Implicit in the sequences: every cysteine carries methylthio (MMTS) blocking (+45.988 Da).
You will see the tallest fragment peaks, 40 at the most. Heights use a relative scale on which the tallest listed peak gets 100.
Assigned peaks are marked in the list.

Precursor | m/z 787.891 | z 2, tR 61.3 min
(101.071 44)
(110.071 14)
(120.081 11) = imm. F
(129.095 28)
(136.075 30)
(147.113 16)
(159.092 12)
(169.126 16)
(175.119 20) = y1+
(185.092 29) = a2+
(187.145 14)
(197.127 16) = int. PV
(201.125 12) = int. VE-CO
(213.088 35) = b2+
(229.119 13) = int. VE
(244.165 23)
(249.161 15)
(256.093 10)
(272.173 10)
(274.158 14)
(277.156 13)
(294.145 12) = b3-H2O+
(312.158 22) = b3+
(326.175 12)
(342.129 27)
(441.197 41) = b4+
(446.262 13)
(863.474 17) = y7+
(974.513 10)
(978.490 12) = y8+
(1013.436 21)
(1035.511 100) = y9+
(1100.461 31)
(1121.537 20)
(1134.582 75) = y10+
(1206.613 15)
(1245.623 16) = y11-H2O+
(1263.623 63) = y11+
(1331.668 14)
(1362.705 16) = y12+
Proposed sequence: DPVEVGDDVVFEVR (confident, 99%)
Elemental formula: C69H107N17O25
Share of listed intensity explained: 55%
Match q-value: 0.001
Measured neutral mass: 1573.767 Da
Order taken from the database: D1-P2, D8-V13

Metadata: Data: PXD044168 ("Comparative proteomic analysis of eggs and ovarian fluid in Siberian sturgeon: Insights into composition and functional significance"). Sampled organism(s): Acipenser baerii. Protease for the digest: trypsin. The measurements were made on Orbitrap Exploris 480.